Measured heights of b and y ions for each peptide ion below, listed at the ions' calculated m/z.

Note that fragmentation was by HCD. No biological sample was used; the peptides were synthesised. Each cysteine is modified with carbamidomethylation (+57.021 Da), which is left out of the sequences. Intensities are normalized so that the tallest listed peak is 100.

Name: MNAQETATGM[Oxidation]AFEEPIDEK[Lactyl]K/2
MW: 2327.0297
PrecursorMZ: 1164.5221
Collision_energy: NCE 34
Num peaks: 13
147.113 11 y1
246.091 37 b2
317.128 31 b3
347.229 41 y2
445.186 15 b4
476.271 19 y3
591.298 23 y4
704.383 10 y5
801.435 100 y6
930.478 15 y7
1059.520 11 y8
1206.589 15 y9
1481.683 11 y12

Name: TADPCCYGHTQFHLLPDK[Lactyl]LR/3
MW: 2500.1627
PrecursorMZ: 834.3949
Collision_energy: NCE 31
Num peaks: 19
173.092 62 b2
175.119 100 y1
288.119 17 b3
288.203 26 y2
350.703 12 y5(2+)
488.319 13 y3
532.317 22 y8(2+)
700.399 87 y5
813.483 79 y6
898.976 5 y14(2+)
925.318 2 b8
926.567 34 y7
1063.626 3 y8
1107.491 3 b18(2+)
1107.533 3 y17(2+)
1165.046 39 y18(2+)
1200.565 1 y19(2+)
1210.694 20 y9
1439.801 5 y11

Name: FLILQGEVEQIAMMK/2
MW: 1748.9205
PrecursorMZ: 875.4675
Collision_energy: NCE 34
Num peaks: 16
147.113 13 y1
261.160 100 b2
278.153 10 y2
374.244 31 b3
409.194 11 y3
480.231 19 y4
487.328 4 b4
593.315 10 y5
721.374 10 y6
850.416 14 y7
949.485 10 y8
1078.527 8 y9
1135.549 47 y10
1263.607 18 y11
1376.691 20 y12
1489.775 4 y13

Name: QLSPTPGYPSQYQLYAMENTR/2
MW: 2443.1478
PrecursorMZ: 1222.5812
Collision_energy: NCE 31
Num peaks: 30
175.119 60 y1
242.150 76 b2
276.167 27 y2
329.182 52 b3
390.210 23 y3
426.235 7 b4
519.252 63 y4
527.282 38 b5
650.293 43 y5
681.357 5 b7
721.330 56 y6
800.875 23 y13(2+)
844.420 36 b8
882.406 18 y14(2+)
884.393 67 y7
941.473 2 b9
959.444 100 y16(2+)
997.477 32 y8
1009.967 14 y17(2+)
1028.505 6 b10
1058.494 9 y18(2+)
1102.010 28 y19(2+)
1125.536 39 y9
1288.599 22 y10
1319.627 1 b12
1416.658 6 y11
1560.769 5 b14
1600.742 78 y13
1917.880 8 y16
1925.910 1 b17

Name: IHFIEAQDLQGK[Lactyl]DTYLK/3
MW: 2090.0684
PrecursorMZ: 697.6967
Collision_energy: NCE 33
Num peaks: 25
147.113 34 y1
251.150 36 b2
260.197 18 y2
356.195 14 b6(2+)
398.219 42 b3
420.224 9 b7(2+)
420.229 9 y6(2+)
423.260 15 y3
477.738 7 b8(2+)
511.303 25 b4
524.308 18 y4
598.309 8 b10(2+)
639.335 30 y5
640.345 47 b5
711.382 39 b6
839.441 20 b7
839.451 20 y6
896.472 100 y7
954.468 75 b8
1024.531 32 y8
1067.552 12 b9
1137.615 5 y9
1195.611 4 b10
1252.632 8 b11
1252.642 8 y10

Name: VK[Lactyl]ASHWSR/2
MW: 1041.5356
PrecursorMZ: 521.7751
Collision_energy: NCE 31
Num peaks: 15
175.119 32 y1
262.151 13 y2
293.148 5 y4(2+)
300.192 30 b2
371.229 11 b3
372.183 10 y6(2+)
448.230 24 y3
472.241 48 y7(2+)
585.289 11 y4
595.320 4 b5
672.321 34 y5
743.358 100 y6
781.399 3 b6
868.431 1 b7
943.474 21 y7

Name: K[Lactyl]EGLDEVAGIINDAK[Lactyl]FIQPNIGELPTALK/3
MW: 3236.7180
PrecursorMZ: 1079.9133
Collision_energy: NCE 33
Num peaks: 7
147.113 100 y1
260.197 47 y2
330.166 66 b2
387.187 51 b3
529.334 59 y5
1152.662 76 y11
1426.706 68 b13

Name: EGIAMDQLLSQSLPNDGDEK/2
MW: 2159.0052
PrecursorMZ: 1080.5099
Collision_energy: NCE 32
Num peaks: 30
147.113 9 y1
187.071 9 b2
276.155 7 y2
300.155 13 b3
371.193 13 b4
391.182 3 y3
448.204 15 y4
502.233 3 b5
563.231 5 y5
595.270 1 y11(2+)
677.274 5 y6
745.319 6 b7
774.326 100 y7
858.403 13 b8
887.411 12 y8
930.936 1 y17(2+)
971.487 5 b9
974.443 18 y9
987.478 1 y18(2+)
1058.519 2 b10
1102.501 8 y10
1186.577 2 b11
1189.533 28 y11
1273.609 1 b12
1302.617 19 y12
1386.693 1 b13
1415.701 8 y13
1543.760 6 y14
1658.787 6 y15
1860.864 1 y17

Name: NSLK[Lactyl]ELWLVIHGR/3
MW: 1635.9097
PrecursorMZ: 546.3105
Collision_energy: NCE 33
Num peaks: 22
175.119 16 y1
185.103 5 y3(2+)
202.082 21 b2
232.140 25 y2
241.645 12 y4(2+)
291.180 5 y5(2+)
315.166 18 b3
347.722 10 y6(2+)
369.199 52 y3
440.761 11 y7(2+)
482.283 100 y4
497.303 9 y8(2+)
515.282 5 b4
561.825 8 y9(2+)
581.352 95 y5
644.325 6 b5
661.883 10 y10(2+)
694.436 73 y6
757.409 6 b6
880.515 40 y7
993.599 21 y8
1122.642 24 y9

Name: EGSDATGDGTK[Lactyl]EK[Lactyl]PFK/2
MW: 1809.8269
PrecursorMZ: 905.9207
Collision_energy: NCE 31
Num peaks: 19
147.113 41 y1
187.071 12 b2
294.181 11 y2
389.130 22 b4
391.234 100 y3
460.167 9 b5
561.215 5 b6
591.350 18 y4
676.341 13 y11(2+)
720.393 32 y5
790.285 9 b9
841.399 2 y15(2+)
920.509 4 y6
1021.556 8 y7
1078.578 23 y8
1193.605 19 y9
1250.626 37 y10
1351.674 18 y11
1422.711 12 y12

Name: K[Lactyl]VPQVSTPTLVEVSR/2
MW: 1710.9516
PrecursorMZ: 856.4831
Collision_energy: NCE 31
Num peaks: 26
175.119 23 y1
262.151 9 y2
300.192 44 b2
361.219 10 y3
397.245 2 b3
450.761 2 y8(2+)
490.262 12 y4
525.303 7 b4
589.330 10 y5
624.372 3 b5
658.364 5 y12(2+)
676.377 2 b12(2+)
702.414 3 y6
706.891 99 y13(2+)
711.404 5 b6
756.425 3 y14(2+)
803.462 5 y7
900.515 100 y8
909.504 1 b8
1001.563 28 y9
1010.552 1 b9
1088.595 80 y10
1187.663 78 y11
1315.722 9 y12
1412.774 90 y13
1511.843 1 y14

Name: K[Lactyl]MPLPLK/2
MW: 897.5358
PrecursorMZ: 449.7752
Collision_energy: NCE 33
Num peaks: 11
147.113 25 y1
260.197 10 y2
284.197 2 y5(2+)
332.164 10 b2
357.250 100 y3
429.217 5 b3
470.334 9 y4
542.301 6 b4
567.386 41 y5
639.353 1 b5
698.427 6 y6

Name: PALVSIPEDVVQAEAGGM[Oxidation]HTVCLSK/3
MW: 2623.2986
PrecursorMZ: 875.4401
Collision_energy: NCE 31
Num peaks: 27
147.113 16 y1
169.097 69 b2
234.145 12 y2
282.181 100 b3
347.229 7 y3
381.250 30 b4
422.721 2 y7(2+)
468.282 19 b5
496.239 2 y8(2+)
524.749 2 y9(2+)
581.366 7 b6
588.779 1 y11(2+)
678.419 1 b7
688.818 1 y13(2+)
922.488 5 b9
991.470 8 y8
1021.556 3 b10
1048.491 11 y9
1059.530 3 b21(2+)
1079.019 1 y20(2+)
1105.513 5 y10
1120.625 1 b11
1176.550 1 y11
1196.088 1 b23(2+)
1248.683 1 b12
1264.130 2 y24(2+)
1319.721 1 b13

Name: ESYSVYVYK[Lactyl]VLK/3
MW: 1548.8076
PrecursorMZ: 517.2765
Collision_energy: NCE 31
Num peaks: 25
147.113 39 y1
180.136 1 y3(2+)
217.082 9 b2
260.197 16 y2
280.194 1 y4(2+)
359.265 29 y3
361.726 12 y5(2+)
380.145 7 b3
411.260 1 y6(2+)
467.177 4 b4
492.792 1 y7(2+)
542.326 1 y8(2+)
559.381 35 y4
566.246 5 b5
596.282 1 b9(2+)
722.445 100 y5
729.309 3 b6
821.513 37 y6
828.377 1 b7
984.576 15 y7
991.441 1 b8
1083.645 2 y8
1170.677 1 y9
1191.557 1 b9
1290.625 1 b10